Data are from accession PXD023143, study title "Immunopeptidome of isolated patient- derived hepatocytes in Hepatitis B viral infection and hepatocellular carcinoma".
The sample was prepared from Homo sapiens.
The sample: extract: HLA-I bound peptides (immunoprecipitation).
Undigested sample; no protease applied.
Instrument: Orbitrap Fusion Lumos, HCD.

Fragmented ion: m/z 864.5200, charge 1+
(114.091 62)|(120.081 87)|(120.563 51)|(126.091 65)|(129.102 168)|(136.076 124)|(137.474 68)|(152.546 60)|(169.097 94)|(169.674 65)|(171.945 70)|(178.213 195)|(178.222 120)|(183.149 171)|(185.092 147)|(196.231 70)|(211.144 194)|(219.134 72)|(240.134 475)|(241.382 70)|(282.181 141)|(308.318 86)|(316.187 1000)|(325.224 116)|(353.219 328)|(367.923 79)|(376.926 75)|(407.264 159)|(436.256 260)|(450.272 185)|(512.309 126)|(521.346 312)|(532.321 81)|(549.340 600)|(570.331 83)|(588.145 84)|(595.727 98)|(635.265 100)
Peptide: IPAAPVPSL
How sure: 99%
Modified residues: none
Elemental formula: C41H69N9O11
Monoisotopic mass: 863.5117 Da
Error: +1.2 ppm
Bonds covered: 6 of 8
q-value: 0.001
Protein: RNA-binding protein 38 (RBM38, Q9H0Z9)
Order not shown by the fragments: I1-P2, S8-L9
Fragment annotation: 219.134 y2 +SL; 316.187 y3 +P; 512.309 y5 +PV; 211.144 b2 +IP; 282.181 b3 +A; 353.219 b4 +A; 450.272 b5 +P; 549.340 b6 +V; 114.091 y1-H2O; 183.149 a2; 325.224 a4; 521.346 a6; 169.097 int(PA); 185.092 int(PS); 240.134 int(PAA); 436.256 int(PAAPV)